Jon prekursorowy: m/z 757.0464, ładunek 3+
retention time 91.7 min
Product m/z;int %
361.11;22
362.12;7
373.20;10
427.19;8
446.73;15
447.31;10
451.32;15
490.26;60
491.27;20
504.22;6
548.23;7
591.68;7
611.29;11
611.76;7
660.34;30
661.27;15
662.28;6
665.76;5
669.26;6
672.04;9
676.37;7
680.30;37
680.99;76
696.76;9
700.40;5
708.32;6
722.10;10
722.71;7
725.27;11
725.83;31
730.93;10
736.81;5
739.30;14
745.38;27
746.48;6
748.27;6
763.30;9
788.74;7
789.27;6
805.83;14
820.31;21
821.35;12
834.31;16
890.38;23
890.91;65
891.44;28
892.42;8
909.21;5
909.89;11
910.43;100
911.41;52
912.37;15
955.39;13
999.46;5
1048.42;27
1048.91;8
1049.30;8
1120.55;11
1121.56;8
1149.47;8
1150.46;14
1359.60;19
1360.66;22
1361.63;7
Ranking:
#1 (tmtpro)-AGDQSFPITDLC(cam)GIEWR [99%]
Elemental formula: C94[13C]7H154N24[15N]2O31S; Calculated mass: 2268.1170 Da; Error: +0.2 ppm; Share of listed intensity explained: 60%; Bonds covered: 13 of 16; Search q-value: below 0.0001; Precursor neutral mass: 2268.117 Da
Fragment ions:
- 361.11: y2
- 362.12: y2 M+1
- 490.26: y3
- 491.27: y3 M+1
- 504.22: b7++
- 548.23: b3
- 611.29: b9++
- 660.34: y5
- 661.27: y5 M+1
- 669.26: b10++
- 676.37: b4
- 680.30: y11++
- 725.83: b11++
- 763.30: b5
- 805.83: b12++
- 820.31: y6
- 821.35: y6 M+1
- 834.31: b13++
- 890.91: b14++
- 909.89: y15-H2O++
- 910.43: b6
- 911.41: b6 M+1
- 955.39: b15++
- 1048.42: y8
- 1120.55: b8
- 1121.56: b8 M+1
- 1149.47: y9
- 1359.60: y11

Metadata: The sample was prepared from Streptomyces formicae. The sample: material: whole-cell biomass; medium: SFM agar; time: 5 days growth. Protease for the digest: trypsin. Acquisition details: instrument Orbitrap Eclipse, fragmentation CID. The fragment scans are low resolution (about ±0.5 m/z).